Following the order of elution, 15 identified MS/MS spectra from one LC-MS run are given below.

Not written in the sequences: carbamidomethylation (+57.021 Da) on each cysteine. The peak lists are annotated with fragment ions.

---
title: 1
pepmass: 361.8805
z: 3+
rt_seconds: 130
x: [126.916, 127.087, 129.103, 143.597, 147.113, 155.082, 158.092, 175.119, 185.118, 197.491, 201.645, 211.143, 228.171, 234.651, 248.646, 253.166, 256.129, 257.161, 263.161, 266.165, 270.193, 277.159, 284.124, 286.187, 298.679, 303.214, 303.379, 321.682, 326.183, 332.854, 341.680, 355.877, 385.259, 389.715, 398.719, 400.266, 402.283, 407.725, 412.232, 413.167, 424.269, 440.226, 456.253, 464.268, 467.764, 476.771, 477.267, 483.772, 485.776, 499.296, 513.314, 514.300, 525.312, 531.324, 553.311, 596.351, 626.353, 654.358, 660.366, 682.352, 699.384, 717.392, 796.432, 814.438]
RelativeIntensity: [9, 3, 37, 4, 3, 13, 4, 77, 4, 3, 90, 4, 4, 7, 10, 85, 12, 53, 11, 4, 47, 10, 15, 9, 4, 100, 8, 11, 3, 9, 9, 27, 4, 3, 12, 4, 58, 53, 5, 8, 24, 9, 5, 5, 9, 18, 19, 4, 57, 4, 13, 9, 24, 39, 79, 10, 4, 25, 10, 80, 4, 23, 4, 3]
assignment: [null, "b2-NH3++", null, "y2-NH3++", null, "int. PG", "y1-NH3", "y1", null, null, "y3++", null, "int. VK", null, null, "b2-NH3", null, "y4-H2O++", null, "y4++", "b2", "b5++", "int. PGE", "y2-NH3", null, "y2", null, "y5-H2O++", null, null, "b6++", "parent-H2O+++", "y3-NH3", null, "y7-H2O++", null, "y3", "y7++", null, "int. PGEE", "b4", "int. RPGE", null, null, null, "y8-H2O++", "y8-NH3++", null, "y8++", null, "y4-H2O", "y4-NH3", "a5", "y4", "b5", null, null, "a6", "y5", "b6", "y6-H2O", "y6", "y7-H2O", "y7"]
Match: IRPGEEVKR
Reliability: near certain, 99%
Close rivals: -
Modifications: none
Error: +0.0 ppm
Bond coverage: 8 of 8
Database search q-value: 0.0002
Residues whose order the peaks leave open: none

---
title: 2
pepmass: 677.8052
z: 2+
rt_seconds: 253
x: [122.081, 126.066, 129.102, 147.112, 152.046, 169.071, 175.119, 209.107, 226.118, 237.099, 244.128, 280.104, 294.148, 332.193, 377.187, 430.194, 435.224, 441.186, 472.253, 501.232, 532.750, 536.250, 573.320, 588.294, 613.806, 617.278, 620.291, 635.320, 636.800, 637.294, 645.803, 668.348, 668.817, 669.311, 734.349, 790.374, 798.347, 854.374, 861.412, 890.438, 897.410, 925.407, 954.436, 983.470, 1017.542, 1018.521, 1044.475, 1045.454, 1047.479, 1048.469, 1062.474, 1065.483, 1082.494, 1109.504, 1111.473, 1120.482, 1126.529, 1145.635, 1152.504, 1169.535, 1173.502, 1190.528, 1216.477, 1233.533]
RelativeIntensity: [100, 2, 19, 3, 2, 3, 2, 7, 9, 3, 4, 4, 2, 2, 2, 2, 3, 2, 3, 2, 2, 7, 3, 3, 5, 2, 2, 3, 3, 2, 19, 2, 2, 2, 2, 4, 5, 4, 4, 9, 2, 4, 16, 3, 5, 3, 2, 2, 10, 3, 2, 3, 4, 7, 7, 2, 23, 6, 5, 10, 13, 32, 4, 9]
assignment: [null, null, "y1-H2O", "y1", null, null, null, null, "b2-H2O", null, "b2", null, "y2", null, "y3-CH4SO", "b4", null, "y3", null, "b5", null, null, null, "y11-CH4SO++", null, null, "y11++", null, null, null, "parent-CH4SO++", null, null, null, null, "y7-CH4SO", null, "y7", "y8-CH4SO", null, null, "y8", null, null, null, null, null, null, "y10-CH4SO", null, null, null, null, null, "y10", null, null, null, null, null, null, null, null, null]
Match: DKGEAGNLEM[Oxidation]M[Oxidation]K
Reliability: very likely, 90%
Close rivals: -
Modifications: oxidation on M10 and oxidation on M11
Error: +4.0 ppm
Bond coverage: 7 of 11
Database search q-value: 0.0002
Residues whose order the peaks leave open: G3-E4, G6-E9

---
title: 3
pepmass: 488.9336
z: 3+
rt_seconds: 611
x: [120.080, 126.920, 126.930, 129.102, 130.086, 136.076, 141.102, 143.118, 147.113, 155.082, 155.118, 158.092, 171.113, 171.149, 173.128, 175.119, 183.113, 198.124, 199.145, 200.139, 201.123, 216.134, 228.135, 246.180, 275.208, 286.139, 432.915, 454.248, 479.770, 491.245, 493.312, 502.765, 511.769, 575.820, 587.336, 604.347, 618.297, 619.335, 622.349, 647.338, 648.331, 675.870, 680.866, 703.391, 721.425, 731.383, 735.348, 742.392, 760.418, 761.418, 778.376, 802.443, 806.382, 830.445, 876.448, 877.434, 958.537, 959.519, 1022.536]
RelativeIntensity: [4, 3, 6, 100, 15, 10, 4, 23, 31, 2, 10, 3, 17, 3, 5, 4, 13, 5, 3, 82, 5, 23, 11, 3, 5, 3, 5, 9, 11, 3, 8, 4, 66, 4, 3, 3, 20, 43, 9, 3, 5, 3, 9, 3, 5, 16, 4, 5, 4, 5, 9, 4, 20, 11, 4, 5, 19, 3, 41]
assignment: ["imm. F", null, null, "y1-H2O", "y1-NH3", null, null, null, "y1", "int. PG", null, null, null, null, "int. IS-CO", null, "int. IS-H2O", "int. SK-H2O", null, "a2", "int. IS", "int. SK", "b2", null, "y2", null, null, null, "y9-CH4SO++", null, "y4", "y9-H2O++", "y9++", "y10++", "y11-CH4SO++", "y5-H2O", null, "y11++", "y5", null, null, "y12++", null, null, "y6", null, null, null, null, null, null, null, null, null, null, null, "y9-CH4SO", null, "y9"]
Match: NISKPGM[Oxidation]VEAFKK
Reliability: near certain, 99%
Close rivals: -
Modifications: oxidation on M7
Error: -1.1 ppm
Bond coverage: 9 of 12
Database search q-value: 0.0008
Residues whose order the peaks leave open: P5-M7, A10-F11

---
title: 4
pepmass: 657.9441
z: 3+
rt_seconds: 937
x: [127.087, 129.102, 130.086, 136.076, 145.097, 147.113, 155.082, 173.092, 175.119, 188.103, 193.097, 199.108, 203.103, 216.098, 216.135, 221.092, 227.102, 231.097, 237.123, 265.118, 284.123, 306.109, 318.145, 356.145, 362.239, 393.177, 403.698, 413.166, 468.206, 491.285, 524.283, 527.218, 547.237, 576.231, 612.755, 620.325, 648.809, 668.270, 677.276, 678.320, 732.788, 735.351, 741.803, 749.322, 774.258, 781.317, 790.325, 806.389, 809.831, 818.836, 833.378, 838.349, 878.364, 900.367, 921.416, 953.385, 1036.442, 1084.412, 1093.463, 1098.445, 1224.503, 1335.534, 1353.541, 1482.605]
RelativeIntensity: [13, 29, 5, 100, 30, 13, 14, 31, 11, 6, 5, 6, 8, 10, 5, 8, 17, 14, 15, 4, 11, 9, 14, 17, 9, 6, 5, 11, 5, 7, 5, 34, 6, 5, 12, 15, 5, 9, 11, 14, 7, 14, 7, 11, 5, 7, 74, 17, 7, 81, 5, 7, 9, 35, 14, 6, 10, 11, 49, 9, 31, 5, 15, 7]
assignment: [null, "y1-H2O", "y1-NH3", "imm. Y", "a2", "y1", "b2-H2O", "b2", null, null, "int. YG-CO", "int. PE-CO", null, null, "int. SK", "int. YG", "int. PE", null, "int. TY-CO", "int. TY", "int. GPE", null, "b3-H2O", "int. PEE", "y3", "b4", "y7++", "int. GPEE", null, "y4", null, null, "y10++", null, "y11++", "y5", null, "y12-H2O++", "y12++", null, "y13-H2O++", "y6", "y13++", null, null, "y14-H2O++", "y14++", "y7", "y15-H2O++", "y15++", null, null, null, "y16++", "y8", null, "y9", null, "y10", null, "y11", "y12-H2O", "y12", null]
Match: ATYGPEEMGDDADEESKK
Reliability: near certain, 99%
Close rivals: -
Modifications: none
Error: +2.7 ppm
Bond coverage: 15 of 17
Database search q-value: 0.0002
Residues whose order the peaks leave open: A1-T2, S16-K17

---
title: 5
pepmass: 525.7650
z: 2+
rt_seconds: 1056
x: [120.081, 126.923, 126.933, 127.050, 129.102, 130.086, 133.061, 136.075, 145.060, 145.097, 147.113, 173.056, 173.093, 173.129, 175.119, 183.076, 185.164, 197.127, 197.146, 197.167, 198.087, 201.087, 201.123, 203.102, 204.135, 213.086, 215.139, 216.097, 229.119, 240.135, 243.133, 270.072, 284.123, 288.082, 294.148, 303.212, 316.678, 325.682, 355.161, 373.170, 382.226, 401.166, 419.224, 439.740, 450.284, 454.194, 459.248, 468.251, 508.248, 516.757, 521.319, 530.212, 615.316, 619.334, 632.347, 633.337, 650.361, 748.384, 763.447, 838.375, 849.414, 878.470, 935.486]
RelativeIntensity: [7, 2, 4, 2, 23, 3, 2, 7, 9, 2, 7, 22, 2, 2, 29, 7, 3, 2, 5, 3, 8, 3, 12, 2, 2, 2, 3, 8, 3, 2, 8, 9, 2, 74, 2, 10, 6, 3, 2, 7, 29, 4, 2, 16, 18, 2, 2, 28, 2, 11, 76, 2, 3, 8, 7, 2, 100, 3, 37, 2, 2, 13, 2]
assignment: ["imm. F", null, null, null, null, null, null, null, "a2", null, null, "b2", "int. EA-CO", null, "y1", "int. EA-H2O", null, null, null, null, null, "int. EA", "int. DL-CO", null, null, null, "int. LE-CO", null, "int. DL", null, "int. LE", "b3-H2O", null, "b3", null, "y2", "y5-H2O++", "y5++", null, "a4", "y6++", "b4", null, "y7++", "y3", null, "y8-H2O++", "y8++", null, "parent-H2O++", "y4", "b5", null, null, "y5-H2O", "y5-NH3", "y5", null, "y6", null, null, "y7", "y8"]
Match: DGDLEAFKR
Reliability: near certain, 99%
Close rivals: -
Modifications: none
Error: +1.2 ppm
Bond coverage: 8 of 8
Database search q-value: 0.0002
Residues whose order the peaks leave open: none

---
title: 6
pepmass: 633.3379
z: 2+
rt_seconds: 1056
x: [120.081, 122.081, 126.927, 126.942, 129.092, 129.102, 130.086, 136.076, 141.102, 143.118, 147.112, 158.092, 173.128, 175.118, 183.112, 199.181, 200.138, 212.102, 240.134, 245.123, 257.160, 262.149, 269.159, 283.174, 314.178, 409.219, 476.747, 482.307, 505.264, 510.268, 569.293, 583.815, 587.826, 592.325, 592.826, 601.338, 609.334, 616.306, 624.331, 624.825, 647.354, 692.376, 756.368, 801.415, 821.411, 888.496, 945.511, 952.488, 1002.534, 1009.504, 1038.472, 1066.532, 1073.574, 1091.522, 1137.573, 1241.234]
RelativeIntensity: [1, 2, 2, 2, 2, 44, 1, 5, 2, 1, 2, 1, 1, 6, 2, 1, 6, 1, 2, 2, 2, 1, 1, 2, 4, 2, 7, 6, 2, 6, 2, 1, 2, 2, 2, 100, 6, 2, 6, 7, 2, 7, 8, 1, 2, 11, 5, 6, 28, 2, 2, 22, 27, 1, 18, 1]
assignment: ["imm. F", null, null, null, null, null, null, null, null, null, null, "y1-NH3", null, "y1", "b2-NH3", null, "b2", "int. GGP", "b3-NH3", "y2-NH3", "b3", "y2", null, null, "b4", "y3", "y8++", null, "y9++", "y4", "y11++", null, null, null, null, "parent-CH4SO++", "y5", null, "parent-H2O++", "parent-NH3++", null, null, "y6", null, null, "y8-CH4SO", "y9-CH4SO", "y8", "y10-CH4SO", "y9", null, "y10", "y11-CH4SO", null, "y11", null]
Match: KAGGPVM[Oxidation]VTFSR
Reliability: near certain, 99%
Close rivals: -
Modifications: oxidation on M7
Error: +1.1 ppm
Bond coverage: 10 of 11
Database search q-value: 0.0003
Residues whose order the peaks leave open: P5-V6

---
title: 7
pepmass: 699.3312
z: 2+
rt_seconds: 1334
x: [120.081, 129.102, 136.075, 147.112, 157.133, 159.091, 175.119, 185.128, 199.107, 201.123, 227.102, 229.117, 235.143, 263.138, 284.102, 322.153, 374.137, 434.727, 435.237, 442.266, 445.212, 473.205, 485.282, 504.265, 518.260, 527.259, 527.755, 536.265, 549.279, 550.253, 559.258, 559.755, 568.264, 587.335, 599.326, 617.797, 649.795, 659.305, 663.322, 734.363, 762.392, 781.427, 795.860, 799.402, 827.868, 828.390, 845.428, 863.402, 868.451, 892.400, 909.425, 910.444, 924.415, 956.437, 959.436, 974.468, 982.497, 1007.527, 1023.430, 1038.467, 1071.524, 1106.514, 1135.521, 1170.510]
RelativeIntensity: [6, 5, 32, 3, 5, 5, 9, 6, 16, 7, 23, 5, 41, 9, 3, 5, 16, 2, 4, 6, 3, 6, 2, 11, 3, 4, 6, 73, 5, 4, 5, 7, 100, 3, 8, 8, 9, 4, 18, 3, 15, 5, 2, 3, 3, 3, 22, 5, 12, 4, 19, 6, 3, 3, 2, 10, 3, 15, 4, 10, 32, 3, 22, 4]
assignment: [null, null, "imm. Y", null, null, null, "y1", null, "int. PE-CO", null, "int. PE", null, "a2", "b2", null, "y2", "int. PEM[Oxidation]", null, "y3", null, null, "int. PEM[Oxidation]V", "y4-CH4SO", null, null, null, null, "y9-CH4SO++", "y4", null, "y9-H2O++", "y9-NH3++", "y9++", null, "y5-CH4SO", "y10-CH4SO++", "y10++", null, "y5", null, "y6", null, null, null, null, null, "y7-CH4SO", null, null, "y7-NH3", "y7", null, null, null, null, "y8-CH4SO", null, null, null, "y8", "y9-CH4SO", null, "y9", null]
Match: VYPEM[Oxidation]VNNLM[Oxidation]R
Reliability: near certain, 99%
Close rivals: -
Modifications: oxidation on M5 and oxidation on M10
Error: -0.0 ppm
Bond coverage: 10 of 10
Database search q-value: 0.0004
Residues whose order the peaks leave open: none

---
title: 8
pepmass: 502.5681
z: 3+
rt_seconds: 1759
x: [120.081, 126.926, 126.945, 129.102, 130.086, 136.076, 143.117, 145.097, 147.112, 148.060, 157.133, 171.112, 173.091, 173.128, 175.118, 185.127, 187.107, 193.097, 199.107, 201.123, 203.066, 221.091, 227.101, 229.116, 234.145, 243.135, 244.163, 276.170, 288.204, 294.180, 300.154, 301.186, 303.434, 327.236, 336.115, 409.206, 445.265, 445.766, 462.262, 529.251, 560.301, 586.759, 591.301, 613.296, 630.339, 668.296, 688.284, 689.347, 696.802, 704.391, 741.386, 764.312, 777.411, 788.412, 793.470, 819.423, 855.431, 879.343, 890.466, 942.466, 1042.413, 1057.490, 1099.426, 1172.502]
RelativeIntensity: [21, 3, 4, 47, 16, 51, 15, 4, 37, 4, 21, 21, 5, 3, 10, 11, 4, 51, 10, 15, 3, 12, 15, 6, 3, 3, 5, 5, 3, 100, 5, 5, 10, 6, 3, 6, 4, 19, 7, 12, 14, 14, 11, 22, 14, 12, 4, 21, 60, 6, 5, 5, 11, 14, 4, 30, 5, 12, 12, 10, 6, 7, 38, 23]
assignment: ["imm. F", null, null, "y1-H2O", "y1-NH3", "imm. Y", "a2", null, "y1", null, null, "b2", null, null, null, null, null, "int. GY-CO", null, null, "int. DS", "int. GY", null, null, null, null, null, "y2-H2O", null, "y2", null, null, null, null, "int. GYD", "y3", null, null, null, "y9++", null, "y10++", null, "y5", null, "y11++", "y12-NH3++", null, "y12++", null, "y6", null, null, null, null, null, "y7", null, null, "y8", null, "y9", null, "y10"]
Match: IGYDDSNKGFDFK
Reliability: near certain, 99%
Close rivals: -
Modifications: none
Error: -0.6 ppm
Bond coverage: 11 of 12
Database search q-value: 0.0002
Residues whose order the peaks leave open: G9-F10

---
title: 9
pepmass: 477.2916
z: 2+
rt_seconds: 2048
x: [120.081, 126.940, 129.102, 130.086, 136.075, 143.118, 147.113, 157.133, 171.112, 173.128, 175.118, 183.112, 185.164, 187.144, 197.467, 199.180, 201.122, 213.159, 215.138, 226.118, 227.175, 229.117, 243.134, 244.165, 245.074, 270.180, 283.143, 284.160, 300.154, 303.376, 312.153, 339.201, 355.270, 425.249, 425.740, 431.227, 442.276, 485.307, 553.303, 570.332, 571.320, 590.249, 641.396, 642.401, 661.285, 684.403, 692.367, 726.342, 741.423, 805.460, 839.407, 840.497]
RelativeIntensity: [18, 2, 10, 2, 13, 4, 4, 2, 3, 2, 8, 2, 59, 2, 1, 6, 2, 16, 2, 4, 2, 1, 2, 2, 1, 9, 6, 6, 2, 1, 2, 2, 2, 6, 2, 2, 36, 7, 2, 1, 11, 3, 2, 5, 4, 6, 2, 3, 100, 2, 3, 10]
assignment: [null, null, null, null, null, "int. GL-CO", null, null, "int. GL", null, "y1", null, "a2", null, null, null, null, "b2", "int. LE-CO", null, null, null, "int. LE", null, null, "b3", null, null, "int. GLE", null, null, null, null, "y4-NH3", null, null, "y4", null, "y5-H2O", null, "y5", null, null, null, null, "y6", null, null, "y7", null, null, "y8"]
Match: LVGLEPGLR
Reliability: near certain, 99%
Close rivals: -
Modifications: none
Error: -2.0 ppm
Bond coverage: 6 of 8
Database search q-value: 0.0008
From protein: Glutamate dehydrogenase (GLUD2, A0A2B4RI81)
Residues whose order the peaks leave open: P6-L8

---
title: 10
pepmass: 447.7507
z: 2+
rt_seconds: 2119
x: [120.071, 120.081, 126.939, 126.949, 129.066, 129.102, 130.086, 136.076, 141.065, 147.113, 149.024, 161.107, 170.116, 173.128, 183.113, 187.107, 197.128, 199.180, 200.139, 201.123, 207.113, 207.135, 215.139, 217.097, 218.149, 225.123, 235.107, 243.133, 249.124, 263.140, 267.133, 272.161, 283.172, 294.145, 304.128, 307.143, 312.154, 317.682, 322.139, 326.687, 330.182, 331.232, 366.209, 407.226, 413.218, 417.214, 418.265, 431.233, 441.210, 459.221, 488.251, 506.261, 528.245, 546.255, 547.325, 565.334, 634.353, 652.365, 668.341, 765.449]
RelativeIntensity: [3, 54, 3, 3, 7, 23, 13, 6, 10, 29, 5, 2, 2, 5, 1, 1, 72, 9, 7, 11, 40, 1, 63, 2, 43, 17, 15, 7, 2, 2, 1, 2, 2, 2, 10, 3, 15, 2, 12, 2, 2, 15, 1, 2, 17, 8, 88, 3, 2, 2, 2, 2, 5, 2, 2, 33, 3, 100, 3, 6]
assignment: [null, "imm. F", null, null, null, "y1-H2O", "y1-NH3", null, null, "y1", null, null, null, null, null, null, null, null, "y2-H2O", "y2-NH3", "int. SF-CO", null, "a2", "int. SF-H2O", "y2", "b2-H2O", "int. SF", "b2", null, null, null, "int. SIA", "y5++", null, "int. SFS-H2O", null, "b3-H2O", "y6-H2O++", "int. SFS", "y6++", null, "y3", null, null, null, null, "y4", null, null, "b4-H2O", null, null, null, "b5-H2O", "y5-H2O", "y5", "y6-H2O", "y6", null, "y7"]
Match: ELSFSIAK
Reliability: near certain, 99%
Close rivals: -
Modifications: none
Error: +1.1 ppm
Bond coverage: 7 of 7
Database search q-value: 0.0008
Residues whose order the peaks leave open: none

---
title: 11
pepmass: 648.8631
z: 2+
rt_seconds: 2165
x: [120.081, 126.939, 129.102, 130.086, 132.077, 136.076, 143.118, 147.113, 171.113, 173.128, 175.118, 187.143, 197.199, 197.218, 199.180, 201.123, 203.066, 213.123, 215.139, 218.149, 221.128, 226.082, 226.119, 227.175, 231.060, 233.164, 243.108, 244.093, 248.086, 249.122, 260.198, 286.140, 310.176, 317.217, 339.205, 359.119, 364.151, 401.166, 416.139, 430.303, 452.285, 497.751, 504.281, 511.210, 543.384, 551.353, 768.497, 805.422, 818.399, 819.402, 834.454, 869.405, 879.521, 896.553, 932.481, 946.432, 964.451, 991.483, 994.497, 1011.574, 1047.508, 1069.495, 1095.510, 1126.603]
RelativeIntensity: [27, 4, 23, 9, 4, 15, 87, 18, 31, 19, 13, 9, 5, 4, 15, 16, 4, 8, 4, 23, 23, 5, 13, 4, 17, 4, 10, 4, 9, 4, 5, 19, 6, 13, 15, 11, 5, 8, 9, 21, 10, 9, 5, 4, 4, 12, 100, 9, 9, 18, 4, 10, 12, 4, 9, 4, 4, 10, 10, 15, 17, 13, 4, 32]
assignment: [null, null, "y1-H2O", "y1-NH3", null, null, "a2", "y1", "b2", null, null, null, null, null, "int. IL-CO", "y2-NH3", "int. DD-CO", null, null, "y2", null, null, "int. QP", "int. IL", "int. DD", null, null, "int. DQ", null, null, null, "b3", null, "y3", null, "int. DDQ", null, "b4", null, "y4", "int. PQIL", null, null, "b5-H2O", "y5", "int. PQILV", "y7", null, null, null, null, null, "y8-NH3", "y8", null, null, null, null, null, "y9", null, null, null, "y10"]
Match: GIDDQPQILVAK
Reliability: near certain, 99%
Close rivals: -
Modifications: none
Error: +2.4 ppm
Bond coverage: 9 of 11
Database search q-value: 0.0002
Residues whose order the peaks leave open: G1-I2, P6-Q7

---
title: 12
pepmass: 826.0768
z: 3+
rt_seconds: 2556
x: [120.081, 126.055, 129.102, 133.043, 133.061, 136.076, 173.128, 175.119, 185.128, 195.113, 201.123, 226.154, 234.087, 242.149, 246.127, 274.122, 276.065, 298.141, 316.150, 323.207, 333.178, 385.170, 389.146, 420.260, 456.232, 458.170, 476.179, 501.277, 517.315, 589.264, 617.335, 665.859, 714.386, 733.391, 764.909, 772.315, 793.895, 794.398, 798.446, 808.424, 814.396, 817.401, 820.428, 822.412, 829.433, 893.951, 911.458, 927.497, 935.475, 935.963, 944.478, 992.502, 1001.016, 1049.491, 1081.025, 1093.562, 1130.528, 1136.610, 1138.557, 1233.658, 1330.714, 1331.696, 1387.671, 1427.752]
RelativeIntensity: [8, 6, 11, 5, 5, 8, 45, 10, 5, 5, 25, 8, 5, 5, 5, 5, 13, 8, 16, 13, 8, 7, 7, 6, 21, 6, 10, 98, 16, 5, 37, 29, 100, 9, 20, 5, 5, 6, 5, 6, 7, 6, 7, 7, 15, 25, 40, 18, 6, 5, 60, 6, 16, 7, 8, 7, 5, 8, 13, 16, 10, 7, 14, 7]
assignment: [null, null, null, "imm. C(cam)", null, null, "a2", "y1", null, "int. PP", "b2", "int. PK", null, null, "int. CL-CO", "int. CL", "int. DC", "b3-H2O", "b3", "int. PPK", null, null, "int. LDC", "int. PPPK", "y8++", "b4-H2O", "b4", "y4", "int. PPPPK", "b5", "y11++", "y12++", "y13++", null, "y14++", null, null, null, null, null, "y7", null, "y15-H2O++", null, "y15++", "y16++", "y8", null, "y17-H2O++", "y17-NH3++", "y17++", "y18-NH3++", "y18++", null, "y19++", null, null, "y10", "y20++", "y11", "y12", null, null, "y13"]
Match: SLDCLTEETPPPPKPPTDPTQR
Reliability: near certain, 99%
Close rivals: -
Modifications: only the fixed ones
Error: +5.4 ppm
Bond coverage: 15 of 21
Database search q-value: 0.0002
Residues whose order the peaks leave open: S1-L2, P13-K14, P16-D18, P19-Q21

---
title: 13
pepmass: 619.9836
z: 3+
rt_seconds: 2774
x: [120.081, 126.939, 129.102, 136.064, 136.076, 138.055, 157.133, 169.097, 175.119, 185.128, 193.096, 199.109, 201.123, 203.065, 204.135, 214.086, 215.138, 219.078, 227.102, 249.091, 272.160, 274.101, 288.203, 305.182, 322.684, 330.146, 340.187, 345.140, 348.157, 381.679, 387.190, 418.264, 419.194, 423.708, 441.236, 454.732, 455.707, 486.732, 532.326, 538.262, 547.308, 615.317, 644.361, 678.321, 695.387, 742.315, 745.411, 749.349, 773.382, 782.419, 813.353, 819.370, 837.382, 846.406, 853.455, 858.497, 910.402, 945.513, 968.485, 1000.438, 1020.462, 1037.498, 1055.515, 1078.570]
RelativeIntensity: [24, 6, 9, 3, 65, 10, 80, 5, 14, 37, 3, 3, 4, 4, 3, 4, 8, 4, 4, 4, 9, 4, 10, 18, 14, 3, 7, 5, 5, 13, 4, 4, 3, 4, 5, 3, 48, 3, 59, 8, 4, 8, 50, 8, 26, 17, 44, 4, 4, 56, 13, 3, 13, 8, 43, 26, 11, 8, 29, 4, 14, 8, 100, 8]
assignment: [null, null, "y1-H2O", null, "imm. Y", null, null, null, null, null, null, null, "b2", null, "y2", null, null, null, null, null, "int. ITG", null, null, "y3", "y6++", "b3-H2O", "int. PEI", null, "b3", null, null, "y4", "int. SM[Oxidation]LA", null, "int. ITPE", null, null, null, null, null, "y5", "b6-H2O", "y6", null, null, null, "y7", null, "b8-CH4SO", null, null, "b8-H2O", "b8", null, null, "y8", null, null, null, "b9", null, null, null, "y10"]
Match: ISM[Oxidation]LATM[Oxidation]GYITPEITGK
Reliability: near certain, 99%
Close rivals: -
Modifications: oxidation on M3 and oxidation on M7
Error: +1.4 ppm
Bond coverage: 11 of 16
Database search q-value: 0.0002
Residues whose order the peaks leave open: I1-S2, L4-M7, G16-K17

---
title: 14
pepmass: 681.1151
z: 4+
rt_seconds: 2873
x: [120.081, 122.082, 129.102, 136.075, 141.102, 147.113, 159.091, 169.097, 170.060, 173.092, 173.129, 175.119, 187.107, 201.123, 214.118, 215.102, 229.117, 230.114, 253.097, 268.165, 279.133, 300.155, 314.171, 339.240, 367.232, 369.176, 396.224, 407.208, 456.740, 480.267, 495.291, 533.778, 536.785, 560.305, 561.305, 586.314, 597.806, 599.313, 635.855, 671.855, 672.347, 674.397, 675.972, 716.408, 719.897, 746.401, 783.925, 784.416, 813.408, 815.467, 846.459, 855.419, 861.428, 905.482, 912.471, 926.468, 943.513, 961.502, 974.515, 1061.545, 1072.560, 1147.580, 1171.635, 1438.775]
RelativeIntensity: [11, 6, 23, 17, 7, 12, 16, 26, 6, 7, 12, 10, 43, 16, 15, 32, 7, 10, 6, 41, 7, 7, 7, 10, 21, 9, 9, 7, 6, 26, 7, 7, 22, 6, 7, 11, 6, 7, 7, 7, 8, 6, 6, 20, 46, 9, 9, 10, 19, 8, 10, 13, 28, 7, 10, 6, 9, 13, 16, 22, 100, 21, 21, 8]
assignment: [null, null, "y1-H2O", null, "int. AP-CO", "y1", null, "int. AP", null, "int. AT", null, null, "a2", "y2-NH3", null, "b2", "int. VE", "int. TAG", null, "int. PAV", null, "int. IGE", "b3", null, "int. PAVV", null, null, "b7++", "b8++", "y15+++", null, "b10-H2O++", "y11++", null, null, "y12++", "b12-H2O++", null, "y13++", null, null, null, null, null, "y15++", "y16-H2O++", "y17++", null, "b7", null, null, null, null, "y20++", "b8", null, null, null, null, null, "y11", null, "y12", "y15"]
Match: DVVEKNQVATAGAPAVVPSGDKIGEAAK
Reliability: very likely, 90%
Close rivals: -
Modifications: none
Error: -1.2 ppm
Bond coverage: 10 of 27
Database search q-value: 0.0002
Residues whose order the peaks leave open: D1-V2, E4-Q7, A9-A11, G12-A13, P14-A15, P18-A27

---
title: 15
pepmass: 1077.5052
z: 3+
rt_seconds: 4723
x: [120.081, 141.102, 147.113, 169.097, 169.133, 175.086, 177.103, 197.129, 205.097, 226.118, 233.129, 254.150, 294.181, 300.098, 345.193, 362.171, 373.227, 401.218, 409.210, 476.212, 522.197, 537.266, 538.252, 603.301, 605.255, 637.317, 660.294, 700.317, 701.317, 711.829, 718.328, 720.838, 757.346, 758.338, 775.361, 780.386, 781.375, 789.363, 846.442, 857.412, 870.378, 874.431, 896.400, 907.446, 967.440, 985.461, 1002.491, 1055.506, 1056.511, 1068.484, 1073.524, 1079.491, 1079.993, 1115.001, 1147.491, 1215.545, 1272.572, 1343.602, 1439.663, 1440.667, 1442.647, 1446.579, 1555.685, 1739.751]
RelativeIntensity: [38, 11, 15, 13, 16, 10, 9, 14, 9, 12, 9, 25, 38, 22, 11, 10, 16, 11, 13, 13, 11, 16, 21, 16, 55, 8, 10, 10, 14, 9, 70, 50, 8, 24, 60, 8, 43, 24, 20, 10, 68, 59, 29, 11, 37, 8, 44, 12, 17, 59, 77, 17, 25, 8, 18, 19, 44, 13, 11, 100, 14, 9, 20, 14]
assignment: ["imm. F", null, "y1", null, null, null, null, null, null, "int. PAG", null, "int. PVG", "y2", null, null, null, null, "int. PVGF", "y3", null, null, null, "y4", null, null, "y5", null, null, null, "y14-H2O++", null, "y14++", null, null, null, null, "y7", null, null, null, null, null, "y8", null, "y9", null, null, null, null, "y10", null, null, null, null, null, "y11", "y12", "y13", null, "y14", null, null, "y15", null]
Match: AFENELSVQAPVGFWDPAGFTADGSVEDFK
Reliability: very likely, 90%
Close rivals: -
Modifications: none
Error: +1.8 ppm
Bond coverage: 14 of 29
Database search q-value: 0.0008
Residues whose order the peaks leave open: A1-W15, G24-S25

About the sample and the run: Enzyme: trypsin. Fragmentation was done with HCD.